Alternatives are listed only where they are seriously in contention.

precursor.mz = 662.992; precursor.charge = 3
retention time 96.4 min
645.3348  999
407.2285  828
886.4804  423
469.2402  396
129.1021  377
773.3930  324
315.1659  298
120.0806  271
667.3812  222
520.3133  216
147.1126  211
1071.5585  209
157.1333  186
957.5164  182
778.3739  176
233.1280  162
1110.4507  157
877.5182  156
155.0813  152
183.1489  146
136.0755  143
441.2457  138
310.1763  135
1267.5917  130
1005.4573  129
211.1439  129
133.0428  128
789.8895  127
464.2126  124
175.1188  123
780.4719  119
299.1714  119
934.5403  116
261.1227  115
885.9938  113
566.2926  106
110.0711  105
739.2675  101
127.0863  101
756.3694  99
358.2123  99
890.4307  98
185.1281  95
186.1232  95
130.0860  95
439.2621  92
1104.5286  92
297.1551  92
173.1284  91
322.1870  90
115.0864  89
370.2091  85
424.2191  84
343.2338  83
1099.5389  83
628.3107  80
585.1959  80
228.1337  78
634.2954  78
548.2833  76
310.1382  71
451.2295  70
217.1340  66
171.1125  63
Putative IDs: {"KGEPGPPDC[Carbamidomethyl]DGPLFLPYK": 0.99}
Calculated mass: 1985.9557 Da | Matched intensity: 64% | Cleavages seen: 13 of 17 | Source protein: Ribosome-binding protein 1 (Rrbp1, Q99PL5) | Order not fixed by the main ion series: K1-G2, P4-G5, P7-D8, C9-D10
Interpreted peaks: 120.0806 (imm F); 127.0863 (PG-CO internal); 129.1021 (y1-H2O); 130.0860 (y1-NH3); 133.0428 (imm C(cam)); 136.0755 (imm Y); 147.1126 (y1); 155.0813 (PG internal); 183.1489 (PL-CO internal); 186.1232 (b2); 211.1439 (PL internal); 233.1280 (PY-CO internal); 261.1227 (PY internal); 297.1551 (b3-H2O); 310.1382 (PPD internal); 310.1763 (y2); 315.1659 (b3); 358.2123 (PLF internal); 407.2285 (y3); 439.2621 (y7(2+)); 451.2295 (b5-H2O); 464.2126 (PGPPD internal); 469.2402 (b5); 520.3133 (y4); 548.2833 (b6-H2O); 566.2926 (b6); 585.1959 (PPDC[Carbamidomethyl]D internal); 645.3348 (b7-H2O); 667.3812 (y5); 778.3739 (b8); 780.4719 (y6); 877.5182 (y7); 934.5403 (y8); 1110.4507 (b11)
Apparently also in the isolation window: AALNALQPPEFR (2+, m/z 663.86): 175.1188 (y1); 322.1870 (y2); 370.2091 (b4); 441.2457 (b5); 773.3930 (y6); 886.4804 (y7); 957.5164 (y8); 1071.5585 (y9)

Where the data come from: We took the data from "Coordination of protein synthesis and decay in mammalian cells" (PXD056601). Biological source: Mus musculus. Protease: trypsin. Recorded with HCD fragmentation (instrument: Orbitrap Exploris 480).